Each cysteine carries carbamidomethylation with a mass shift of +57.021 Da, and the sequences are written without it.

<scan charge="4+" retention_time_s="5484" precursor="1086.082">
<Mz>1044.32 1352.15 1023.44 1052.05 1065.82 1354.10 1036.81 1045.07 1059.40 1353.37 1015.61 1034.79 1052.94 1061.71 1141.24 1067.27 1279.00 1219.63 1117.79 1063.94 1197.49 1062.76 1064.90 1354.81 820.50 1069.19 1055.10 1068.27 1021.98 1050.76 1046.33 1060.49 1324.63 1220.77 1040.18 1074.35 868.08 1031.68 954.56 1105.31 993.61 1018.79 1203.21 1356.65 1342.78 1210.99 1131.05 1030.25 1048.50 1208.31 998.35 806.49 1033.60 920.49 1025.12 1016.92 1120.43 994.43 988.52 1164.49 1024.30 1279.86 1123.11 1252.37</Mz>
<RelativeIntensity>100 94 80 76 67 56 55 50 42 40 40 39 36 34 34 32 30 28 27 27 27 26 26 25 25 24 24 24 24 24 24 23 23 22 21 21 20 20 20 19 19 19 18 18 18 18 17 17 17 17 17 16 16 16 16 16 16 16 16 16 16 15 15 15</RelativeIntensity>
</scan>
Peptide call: unknown
Measured neutral mass: 4340.299 Da

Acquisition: Digestion: trypsin. Fragmentation: CID. MS2 resolution: low (0.5 m/z tolerance).